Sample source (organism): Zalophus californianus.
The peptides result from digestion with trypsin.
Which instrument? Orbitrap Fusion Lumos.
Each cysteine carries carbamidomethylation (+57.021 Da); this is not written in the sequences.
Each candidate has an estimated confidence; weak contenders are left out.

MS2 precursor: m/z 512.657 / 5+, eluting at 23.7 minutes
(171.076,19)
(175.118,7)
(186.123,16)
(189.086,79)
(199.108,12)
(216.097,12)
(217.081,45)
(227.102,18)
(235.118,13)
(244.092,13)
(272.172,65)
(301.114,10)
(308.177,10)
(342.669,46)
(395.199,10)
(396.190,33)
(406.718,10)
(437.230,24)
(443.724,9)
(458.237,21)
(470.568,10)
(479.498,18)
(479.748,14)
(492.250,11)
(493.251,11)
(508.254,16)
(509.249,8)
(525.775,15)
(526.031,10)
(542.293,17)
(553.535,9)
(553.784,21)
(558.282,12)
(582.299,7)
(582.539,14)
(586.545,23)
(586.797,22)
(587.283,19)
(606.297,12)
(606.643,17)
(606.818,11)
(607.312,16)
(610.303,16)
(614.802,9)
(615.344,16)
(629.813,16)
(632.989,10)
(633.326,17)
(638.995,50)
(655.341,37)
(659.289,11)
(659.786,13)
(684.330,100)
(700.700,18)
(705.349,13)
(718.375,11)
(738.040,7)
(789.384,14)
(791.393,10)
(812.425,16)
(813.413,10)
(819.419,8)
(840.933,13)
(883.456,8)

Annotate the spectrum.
{"y1 +R": 175.118, "y2 +P": 272.172, "y4 +GE": 458.237, "y5 +E": 587.283, "y6 +P": 684.330, "y6(2+)": 342.669, "y7 +K": 812.425, "y7(2+)": 406.718, "y8 +A": 883.456, "y10(2+) +SL": 542.293, "y11(2+) +E": 606.818, "y12(2+) +P": 655.341, "y12(3+)": 437.230, "y16(2+)": 840.933, "y17(3+) +H": 606.643, "y18(3+) +P": 638.995, "y20(3+) +GK": 700.700, "b2 +SE": 217.081, "a2": 189.086, "p-NH3(5+)": 509.249, "internal GK": 186.123, "internal PE-CO": 199.108, "internal EN-CO": 216.097, "internal PE": 227.102, "internal PH": 235.118, "internal EN": 244.092, "internal NEG": 301.114, "internal PHGEGK": 606.297}

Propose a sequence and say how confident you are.
* SENEGKPHGEGKPESLAKPEGEPR (confident, 99%)

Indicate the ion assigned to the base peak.
Peak m/z 684.330 -> y6: the last 6 residues (PEGEPR), charge 1+.

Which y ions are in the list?
y1, y2, y4, y5, y6, y7, y8, y10, y11, y12, y16, y17, y18 and y20.